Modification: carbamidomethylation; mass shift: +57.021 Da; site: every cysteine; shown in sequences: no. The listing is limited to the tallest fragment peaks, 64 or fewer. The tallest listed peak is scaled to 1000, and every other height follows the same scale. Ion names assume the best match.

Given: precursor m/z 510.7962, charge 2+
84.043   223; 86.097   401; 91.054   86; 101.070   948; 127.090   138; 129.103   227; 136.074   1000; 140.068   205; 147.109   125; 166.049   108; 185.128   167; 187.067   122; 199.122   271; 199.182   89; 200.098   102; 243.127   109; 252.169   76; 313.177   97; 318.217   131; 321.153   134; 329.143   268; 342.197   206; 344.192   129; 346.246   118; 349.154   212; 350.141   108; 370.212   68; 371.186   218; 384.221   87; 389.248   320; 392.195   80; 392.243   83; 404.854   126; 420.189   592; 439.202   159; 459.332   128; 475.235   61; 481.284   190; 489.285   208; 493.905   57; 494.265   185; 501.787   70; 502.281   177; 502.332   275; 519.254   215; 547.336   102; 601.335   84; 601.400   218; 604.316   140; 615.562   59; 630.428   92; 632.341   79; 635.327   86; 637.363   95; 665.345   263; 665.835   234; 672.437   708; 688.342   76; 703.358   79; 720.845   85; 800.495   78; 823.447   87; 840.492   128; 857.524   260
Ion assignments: [(389.248, "y3"), (502.332, "y4"), (601.400, "y5"), (672.437, "y6"), (800.495, "y7"), (857.524, "y8"), (349.154, "b3"), (420.189, "b4"), (519.254, "b5"), (632.341, "b6"), (129.103, "y1-H2O"), (392.243, "y7-NH3 2+"), (840.492, "y8-NH3"), (321.153, "a3"), (501.787, "prec-H2O 2+"), (502.281, "prec-NH3 2+"), (185.128, "internal IA"), (84.043, "imm. Q-NH3"), (86.097, "imm. L/I"), (101.070, "imm. Q"), (136.074, "imm. Y")]
Sequence: YGQAVIAK[Carbamyl]K
ID confidence: good, 90%
PTMs: carbamylation on K8 | Molecular formula: C46H77N13O13 | Mass error: +1.4 ppm | Matched intensity: 54% | Cleavages seen: 6 of 8 | Protein: Uncharacterized protein (HFX_2807, I3R8C0) | Protein positions: 19-27 | Neutral mass: 1019.578 Da

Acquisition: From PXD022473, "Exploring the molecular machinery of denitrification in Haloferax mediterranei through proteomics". Source organism: Haloferax mediterranei ATCC 33500. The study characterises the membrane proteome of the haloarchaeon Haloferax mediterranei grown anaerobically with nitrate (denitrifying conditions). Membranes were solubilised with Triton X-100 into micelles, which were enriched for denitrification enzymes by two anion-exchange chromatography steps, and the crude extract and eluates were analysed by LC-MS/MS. Sample details: strain: R-4 (ATCC 33500); material: membrane fraction (detergent micelles); genotype: wild type; treatment: anaerobic with 50 mM nitrate (denitrifying); time: 6 days anaerobic incubation; medium: 20% salt water with 0.5% yeast extract; extract: Triton X-100 solubilised membrane proteins; method: reversed-phase peptide LC, positive ESI QTOF, Auto MS/MS. The sample was digested using trypsin. Fragmentation = CID.